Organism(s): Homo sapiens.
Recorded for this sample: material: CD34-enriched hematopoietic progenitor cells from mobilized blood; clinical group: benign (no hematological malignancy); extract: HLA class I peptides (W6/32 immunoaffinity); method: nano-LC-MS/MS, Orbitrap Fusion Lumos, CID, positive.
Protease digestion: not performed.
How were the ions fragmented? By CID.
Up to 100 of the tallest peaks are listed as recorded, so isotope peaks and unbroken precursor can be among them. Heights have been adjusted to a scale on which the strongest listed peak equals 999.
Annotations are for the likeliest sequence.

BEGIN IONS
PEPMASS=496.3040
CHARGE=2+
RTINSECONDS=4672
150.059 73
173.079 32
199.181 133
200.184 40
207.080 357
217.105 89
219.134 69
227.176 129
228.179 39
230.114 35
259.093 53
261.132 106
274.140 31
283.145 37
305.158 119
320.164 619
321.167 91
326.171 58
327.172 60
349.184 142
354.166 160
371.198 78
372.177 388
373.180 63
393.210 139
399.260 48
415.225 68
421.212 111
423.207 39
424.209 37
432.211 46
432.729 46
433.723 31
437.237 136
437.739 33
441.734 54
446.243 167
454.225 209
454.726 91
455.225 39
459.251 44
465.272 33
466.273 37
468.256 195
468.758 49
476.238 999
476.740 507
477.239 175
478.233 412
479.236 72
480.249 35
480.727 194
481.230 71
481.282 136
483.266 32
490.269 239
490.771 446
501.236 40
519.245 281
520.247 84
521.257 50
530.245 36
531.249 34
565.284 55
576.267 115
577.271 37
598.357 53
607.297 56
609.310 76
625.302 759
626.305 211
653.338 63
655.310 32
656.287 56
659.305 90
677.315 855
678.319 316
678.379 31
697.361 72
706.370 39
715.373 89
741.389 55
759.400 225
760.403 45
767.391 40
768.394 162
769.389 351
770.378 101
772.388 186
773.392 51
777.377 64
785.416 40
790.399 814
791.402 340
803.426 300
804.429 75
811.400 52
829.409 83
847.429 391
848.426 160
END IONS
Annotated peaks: y1 = 150.059; y2 = 207.080; y3 = 320.164; y5 = 490.269; y3 M+1 = 321.167
Best match: FLLKAVIGM
ID confidence: good, 85%
PTMs: none; Monoisotopic mass: 990.5936 Da; Intensity explained: 9%; Protein: Mitochondrial 2-oxoglutarate/malate carrier protein (SLC25A11, Q02978)